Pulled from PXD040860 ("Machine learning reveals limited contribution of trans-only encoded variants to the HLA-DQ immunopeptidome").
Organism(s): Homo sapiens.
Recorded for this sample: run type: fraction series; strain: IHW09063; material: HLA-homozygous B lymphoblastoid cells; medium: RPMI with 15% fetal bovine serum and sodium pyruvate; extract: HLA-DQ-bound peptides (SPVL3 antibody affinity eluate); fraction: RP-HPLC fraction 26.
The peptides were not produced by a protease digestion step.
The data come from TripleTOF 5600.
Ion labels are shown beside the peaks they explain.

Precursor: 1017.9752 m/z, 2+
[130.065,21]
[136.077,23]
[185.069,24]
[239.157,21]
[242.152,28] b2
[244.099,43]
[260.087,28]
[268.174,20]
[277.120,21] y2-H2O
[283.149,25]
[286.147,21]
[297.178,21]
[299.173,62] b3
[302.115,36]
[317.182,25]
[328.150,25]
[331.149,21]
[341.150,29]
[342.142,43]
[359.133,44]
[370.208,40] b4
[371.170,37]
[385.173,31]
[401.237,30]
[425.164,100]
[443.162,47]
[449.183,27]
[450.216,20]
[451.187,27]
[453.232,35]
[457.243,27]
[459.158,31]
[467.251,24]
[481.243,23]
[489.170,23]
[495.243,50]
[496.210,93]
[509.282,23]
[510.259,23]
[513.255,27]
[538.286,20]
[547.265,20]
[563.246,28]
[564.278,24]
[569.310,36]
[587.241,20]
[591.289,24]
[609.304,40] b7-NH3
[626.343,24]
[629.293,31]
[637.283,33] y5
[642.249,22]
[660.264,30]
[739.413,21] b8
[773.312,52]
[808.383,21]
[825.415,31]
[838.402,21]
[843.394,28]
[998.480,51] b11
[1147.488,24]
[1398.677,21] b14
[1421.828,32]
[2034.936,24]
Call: IQGAANALSGDVWDIDNEF
Est. probability: 90%
Chemical formula: C89H131N23O32 | Bond coverage: 6 of 18 | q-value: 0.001 | From protein: Transferrin receptor protein 1 (TFRC, P02786) | Species: Homo sapiens | Neutral mass: 2033.936 Da | Stretches of unproven order: I1-Q2, A5-L8, S9-D11, V12-D14, I15-F19